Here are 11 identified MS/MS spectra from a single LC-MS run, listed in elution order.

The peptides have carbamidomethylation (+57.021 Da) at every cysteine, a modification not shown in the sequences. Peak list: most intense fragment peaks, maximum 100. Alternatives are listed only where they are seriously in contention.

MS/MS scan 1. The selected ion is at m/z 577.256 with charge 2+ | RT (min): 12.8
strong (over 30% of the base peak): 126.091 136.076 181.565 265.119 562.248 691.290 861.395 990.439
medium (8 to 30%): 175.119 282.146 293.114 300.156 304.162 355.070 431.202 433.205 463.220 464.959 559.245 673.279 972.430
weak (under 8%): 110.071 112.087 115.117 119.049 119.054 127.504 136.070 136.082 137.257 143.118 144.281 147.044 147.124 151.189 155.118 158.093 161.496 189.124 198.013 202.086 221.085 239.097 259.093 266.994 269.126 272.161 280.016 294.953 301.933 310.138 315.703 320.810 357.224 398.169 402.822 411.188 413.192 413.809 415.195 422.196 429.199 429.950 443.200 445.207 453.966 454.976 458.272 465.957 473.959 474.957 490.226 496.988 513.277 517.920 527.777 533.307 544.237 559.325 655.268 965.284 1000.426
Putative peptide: YEK(ac)EEEER
Certainty: 99%
Peak labels: imm(R-17) 112.09; imm(K(ac)-17) 126.09; imm(Y) 136.08; imm(K(ac)) 143.12; y1-17 158.09; y1 175.12; internal EE 259.09; a2 265.12; internal EK(ac)-28 272.16; internal EK(ac)-18 282.15; b2 293.11; internal EK(ac) 300.16; y2 304.16; internal EK(ac)E-18 411.19; y3-18 415.20; y6-18^2+ 422.20; internal EK(ac)E 429.20; y6^2+ 431.20; y3 433.21; b3-18 445.21; b3 463.22; y4-18 544.24; y4 562.25; y5-18 673.28; y5 691.29; y6 861.40; y7-18 972.43; y7 990.44

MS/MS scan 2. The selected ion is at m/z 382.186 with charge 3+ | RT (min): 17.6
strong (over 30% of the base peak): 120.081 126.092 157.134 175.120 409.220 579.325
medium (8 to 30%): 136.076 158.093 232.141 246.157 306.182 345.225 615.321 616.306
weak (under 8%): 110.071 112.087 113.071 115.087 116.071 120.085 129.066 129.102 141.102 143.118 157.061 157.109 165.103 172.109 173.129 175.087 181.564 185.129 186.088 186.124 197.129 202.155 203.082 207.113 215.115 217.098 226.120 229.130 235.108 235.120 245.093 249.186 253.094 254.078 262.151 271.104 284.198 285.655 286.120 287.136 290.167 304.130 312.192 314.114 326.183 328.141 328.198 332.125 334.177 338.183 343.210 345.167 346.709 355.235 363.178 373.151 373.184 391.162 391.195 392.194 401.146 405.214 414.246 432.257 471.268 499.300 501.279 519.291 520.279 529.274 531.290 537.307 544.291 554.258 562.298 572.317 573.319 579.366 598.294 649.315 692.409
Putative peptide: HPQLDYESR
Certainty: 90%
Peak labels: imm(H) 110.07; imm(R-17) 112.09; imm(Y) 136.08; y1-18 157.11; y1-17 158.09; y1 175.12; b2 235.12; y2 262.15; b3-18 345.17; b3 363.18; y3-18 373.18; y3 391.20; y4 554.26

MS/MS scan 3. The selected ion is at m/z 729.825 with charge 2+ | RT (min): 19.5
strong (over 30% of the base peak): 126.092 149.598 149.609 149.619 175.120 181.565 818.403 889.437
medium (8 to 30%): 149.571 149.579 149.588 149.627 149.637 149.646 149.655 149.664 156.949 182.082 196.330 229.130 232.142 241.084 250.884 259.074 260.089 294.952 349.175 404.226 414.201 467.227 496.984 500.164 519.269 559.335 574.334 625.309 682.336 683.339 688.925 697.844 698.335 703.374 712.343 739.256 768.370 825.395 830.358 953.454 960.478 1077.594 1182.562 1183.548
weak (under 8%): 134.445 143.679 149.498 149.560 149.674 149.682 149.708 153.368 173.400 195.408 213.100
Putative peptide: EM(ox)TQQGK(ac)MYER
Certainty: 90%
Peak labels: imm(K(ac)-17) 126.09; y1 175.12; b2-18 259.07; y3 467.23; y5 768.37; y6 825.40; y7 953.45; y9 1182.56

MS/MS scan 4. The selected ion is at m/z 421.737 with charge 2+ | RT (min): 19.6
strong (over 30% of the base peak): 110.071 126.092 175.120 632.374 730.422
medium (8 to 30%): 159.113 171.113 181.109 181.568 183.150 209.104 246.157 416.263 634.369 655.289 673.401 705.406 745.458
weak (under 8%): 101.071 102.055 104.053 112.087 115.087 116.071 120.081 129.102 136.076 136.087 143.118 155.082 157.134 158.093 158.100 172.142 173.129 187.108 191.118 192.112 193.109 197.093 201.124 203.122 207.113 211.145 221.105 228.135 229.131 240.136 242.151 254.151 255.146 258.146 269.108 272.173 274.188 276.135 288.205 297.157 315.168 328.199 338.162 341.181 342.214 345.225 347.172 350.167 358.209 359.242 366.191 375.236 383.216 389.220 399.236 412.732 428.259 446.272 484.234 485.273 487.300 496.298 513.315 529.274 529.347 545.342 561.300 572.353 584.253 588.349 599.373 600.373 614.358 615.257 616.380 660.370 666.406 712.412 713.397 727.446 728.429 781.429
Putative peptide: HAFQIAR
Certainty: 99%
Peak labels: imm(Q) 101.07; imm(H) 110.07; imm(R-17) 112.09; imm(F) 120.08; y1-17 158.09; y1 175.12; a2 181.11; b2 209.10; y2-17 229.13; y2 246.16; b3-18 338.16; y3-17 342.21; internal AFQ 347.17; y3 359.24; internal FQI 389.22; precursor-18^2+ 412.73; b4 484.23; y4 487.30; y5 634.37; y6 705.41

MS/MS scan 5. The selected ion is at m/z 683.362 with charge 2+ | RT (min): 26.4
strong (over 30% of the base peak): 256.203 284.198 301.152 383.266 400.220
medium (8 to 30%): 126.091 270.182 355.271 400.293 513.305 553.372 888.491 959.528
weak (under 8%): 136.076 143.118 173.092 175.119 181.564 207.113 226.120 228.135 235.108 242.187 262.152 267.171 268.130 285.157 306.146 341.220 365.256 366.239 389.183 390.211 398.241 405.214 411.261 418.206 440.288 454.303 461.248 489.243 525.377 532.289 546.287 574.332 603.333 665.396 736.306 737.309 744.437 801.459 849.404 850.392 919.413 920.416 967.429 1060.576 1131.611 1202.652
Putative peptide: YAATASGK(ac)LAQSR
Certainty: 90%
Peak labels: imm(K(ac)-17) 126.09; imm(Y) 136.08; imm(K(ac)) 143.12; y1 175.12; a2 207.11; b2 235.11; y2 262.15; b3 306.15; b4-18 389.18; y3 390.21; y4 461.25; y5 574.33; y6 744.44; y7 801.46; y8 888.49; y9 959.53; y10 1060.58; y11 1131.61; y12 1202.65

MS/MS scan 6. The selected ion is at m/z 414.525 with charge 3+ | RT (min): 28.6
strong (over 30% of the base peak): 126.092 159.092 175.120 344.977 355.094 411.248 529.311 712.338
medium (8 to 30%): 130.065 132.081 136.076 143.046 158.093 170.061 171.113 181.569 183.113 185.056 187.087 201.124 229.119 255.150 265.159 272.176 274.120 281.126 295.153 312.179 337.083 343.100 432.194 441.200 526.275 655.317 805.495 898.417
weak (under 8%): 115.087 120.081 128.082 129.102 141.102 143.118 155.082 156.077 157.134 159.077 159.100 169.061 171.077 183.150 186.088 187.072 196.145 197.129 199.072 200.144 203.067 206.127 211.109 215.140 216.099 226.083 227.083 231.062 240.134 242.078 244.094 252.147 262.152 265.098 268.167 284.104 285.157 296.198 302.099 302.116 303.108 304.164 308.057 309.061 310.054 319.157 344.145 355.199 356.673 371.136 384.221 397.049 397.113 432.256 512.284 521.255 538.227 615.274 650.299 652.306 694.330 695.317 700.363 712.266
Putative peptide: LDDWGEDVHR
Certainty: 99%
Peak labels: y1-17 158.09; internal GE-28 159.08; imm(W) 159.09; internal GE-18 169.06; y1 175.12; internal GE 187.07; a2 201.12; internal DD-28 203.07; y3^2+ 206.13; b2-18 211.11; b2 229.12; internal DD 231.06; internal DW-28 274.12; y2-17 295.15; internal GED 302.10; internal DW 302.12; y2 312.18; y5-18^2+ 319.16; b3 344.15; y6^2+ 356.67; y3 411.25; y7-17^2+ 441.20; y4 526.28; y5 655.32; y6-18 694.33; y6-17 695.32; y6 712.34; y7 898.42

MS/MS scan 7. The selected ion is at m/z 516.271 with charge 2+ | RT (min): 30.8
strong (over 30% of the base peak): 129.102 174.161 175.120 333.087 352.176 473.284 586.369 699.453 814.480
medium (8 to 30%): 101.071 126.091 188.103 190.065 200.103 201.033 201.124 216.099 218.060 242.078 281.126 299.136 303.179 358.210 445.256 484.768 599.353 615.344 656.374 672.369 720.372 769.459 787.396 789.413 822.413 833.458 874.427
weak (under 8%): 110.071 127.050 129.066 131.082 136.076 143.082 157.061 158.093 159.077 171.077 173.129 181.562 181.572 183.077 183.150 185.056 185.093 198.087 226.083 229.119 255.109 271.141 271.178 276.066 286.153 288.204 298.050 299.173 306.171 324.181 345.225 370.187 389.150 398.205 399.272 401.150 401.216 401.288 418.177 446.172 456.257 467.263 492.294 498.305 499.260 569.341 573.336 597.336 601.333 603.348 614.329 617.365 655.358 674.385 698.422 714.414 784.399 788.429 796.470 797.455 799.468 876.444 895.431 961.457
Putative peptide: GCDLLK(ac)QR
Certainty: 99%
Peak labels: imm(Q) 101.07; imm(K(ac)-17) 126.09; y1-17 158.09; y1 175.12; a2 190.07; b2 218.06; y2-17 286.15; y2 303.18; b3 333.09; internal CDL 389.15; a4 418.18; b4 446.17; y3-17 456.26; y3 473.28; y4-17 569.34; y4 586.37; y5 699.45; y6-18 796.47; y6-17 797.46; y6 814.48

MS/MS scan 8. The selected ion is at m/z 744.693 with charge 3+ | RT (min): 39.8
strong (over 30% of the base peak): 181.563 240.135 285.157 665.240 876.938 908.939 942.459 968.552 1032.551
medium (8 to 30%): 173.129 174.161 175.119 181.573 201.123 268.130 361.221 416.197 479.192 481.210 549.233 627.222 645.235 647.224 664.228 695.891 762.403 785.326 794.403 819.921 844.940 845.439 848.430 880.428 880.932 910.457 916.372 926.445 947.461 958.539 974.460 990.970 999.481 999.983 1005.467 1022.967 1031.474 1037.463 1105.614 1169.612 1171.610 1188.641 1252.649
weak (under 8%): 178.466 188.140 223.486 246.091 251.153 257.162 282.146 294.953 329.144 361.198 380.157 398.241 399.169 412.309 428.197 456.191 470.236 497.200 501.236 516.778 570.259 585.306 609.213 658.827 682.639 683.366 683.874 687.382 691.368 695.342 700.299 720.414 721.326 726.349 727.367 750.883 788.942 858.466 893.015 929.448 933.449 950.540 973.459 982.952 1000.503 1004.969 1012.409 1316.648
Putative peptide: K(ac)NMGGDSAIM(ox)HPSQM(ox)VISVR
Certainty: 99%
Peak labels: y1 175.12; internal MGG 246.09; a2 257.16; b2-17 268.13; b2 285.16; y3 361.22; b3-17 399.17; b3 416.20; b4-17 456.19; y9^2+ 516.78; y10^2+ 585.31; y11^2+ 658.83; y6 720.41; y13^2+ 750.88; y14-64^2+ 762.40; b8-18 785.33; y14^2+ 794.40; y16-64^2+ 848.43; y17-64^2+ 876.94; y16^2+ 880.43; y16^2+ 13C 880.93; y17^2+ 908.94; y18-64^2+ 942.46; y9-64 968.55; y18^2+ 974.46; y19-64^2+ 999.48; y19-64^2+ 13C 999.98; y19-17^2+ 1022.97; y19^2+ 1031.47; y9 1032.55; y10-64 1105.61; y10 1169.61; y11-64 1252.65; y11 1316.65

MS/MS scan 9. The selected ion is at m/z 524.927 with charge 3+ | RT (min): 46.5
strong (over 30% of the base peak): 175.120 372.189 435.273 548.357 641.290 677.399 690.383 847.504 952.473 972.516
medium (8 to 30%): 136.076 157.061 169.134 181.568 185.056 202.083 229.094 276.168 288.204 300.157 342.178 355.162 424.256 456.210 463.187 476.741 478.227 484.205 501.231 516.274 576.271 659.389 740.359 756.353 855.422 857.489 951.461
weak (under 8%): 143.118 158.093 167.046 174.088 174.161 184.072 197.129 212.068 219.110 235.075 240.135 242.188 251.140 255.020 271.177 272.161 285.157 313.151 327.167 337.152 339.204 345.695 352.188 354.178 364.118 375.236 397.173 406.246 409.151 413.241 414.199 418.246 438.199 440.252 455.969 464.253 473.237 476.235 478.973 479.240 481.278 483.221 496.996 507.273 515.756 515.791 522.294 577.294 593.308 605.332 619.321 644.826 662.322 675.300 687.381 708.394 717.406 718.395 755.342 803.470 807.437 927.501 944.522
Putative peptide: M(ox)SEVISK(ac)VYSDTR
Certainty: 90%
Peak labels: imm(Y) 136.08; imm(K(ac)) 143.12; y1-17 158.09; y1 175.12; b2 235.08; y2 276.17; b3 364.12; b4 463.19; y4 478.23; b5 576.27; y10^2+ 605.33; y5 641.29; y6 740.36

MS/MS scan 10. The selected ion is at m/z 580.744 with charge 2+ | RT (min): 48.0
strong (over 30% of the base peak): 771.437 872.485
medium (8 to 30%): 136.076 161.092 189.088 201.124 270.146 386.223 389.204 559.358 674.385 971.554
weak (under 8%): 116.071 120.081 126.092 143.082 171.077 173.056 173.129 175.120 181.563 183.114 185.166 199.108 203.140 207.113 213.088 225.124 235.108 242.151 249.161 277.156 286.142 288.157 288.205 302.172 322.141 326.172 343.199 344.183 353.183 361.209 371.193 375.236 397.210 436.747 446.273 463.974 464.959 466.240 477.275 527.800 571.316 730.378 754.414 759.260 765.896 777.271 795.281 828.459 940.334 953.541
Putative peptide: GDDGESYAYLA
Certainty: 90%
Peak labels: imm(Y) 136.08; b2 173.06; y2 203.14; b8-18 777.27; b8 795.28; b9-18 940.33

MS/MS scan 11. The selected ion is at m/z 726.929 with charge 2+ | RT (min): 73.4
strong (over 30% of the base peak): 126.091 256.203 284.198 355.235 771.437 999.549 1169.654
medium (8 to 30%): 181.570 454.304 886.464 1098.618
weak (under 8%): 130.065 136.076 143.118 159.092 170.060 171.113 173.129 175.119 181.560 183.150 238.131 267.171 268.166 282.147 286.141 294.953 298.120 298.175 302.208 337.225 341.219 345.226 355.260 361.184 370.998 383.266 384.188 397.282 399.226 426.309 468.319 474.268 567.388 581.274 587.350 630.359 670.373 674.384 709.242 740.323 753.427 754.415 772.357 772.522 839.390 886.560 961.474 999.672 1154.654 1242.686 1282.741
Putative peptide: K(ac)LAVLDPSILGER
Certainty: 98%
Peak labels: imm(K(ac)-17) 126.09; a1 143.12; internal AV 171.11; y1 175.12; a2 256.20; b2-17 267.17; b2 284.20; internal PSI 298.18; b3-18 337.23; b3 355.24; y3 361.18; internal LAVL 397.28; internal AVLD 399.23; a4 426.31; b4 454.30; y4 474.27; b5 567.39; y5 587.35; y6 674.38; y7-18 753.43; y7-17 754.42; y7 771.44; y8 886.46; y9 999.55; y10 1098.62; y11 1169.65; y12 1282.74

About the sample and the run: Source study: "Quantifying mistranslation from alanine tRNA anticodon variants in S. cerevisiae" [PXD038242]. The sample is from Saccharomyces cerevisiae. Sample details: material: cells; medium: medium lacking leucine and uracil. The protease used was trypsin. MS instrument: Orbitrap Eclipse | fragmentation: HCD.